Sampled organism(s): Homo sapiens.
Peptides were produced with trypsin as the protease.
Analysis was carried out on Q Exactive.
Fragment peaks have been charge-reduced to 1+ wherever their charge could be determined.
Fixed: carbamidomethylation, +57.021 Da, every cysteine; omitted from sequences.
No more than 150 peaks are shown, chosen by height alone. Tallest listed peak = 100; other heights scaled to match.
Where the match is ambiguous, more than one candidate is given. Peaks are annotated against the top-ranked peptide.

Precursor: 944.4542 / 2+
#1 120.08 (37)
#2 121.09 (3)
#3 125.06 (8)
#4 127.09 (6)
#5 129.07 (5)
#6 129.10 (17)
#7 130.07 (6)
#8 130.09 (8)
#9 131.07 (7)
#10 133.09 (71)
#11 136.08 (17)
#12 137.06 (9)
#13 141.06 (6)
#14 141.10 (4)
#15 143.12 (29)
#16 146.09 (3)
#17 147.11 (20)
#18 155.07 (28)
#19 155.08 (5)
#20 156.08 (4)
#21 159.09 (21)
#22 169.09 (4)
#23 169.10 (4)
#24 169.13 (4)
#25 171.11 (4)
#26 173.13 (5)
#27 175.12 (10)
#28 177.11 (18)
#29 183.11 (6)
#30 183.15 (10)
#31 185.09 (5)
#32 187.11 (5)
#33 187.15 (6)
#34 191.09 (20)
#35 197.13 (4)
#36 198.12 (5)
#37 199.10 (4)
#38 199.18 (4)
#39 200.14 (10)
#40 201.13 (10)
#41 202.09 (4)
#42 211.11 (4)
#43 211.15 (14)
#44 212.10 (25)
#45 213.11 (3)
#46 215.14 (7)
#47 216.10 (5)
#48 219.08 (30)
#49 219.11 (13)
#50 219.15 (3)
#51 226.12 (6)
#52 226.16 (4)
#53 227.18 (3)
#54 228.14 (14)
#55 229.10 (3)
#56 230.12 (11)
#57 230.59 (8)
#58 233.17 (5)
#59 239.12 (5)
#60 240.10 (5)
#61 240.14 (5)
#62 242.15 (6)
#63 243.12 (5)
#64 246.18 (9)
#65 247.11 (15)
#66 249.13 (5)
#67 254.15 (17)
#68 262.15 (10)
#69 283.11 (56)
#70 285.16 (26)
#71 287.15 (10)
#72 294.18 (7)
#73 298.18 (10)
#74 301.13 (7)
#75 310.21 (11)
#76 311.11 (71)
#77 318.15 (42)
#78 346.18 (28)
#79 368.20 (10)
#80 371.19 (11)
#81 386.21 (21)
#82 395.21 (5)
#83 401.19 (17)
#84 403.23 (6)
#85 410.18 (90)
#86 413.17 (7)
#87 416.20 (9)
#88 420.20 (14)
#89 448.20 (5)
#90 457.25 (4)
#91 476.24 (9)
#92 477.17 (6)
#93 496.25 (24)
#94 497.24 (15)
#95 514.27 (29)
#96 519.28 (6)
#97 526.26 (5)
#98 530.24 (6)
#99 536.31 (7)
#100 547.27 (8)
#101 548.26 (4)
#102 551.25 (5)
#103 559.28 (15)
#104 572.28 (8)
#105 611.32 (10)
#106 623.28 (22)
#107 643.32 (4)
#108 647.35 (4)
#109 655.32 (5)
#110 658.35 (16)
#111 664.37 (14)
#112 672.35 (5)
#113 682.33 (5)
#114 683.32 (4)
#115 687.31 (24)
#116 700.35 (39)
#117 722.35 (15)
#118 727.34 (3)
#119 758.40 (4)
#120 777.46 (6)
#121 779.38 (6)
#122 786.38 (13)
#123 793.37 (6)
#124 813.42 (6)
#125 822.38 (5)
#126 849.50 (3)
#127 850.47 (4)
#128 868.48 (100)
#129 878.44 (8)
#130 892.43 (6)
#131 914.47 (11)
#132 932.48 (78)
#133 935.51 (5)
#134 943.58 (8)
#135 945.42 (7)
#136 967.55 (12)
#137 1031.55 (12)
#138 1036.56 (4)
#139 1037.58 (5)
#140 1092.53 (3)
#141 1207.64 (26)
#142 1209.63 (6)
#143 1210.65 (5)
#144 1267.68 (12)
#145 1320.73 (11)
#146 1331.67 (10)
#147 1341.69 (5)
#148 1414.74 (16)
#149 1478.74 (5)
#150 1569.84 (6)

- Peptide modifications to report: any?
  Yes. To report: oxidation on M1 and oxidation on M12.

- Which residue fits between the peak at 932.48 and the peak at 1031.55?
  A gap of 99.07 fits valine (V), residue mass 99.07.

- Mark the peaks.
  120.08: imm(F)
121.09: imm(F) iso1
129.10: y1-H2O
130.09: y1-NH3
136.08: imm(Y)
147.11: y1
159.09: imm(W)
246.18: y2
247.11: b2-CH4SO
283.11: a2
301.13: internal GGW
310.21: internal VPL
311.11: b2
346.18: b3-CH4SO
410.18: b3
448.20: internal FGGW
457.25: internal PLVM[+15.9949]
476.24: y4
477.17: internal VM[+15.9949]DD
559.28: y5-CH4SO
572.28: internal PLVM[+15.9949]D
623.28: y5
658.35: y6-CH4SO
687.31: internal PLVM[+15.9949]DD
793.37: b7-CH4SO
868.48: y8-CH4SO
914.47: y8-H2O
932.48: y8
967.55: y9-CH4SO
1031.55: y9
1210.65: y11-CH4SO
1267.68: y12-CH4SO
1331.67: y12
1414.74: y13-CH4SO
1478.74: y13

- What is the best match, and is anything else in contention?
  1) M[+15.9949]YVFGGWVPLVM[+15.9949]DDVK | 0.99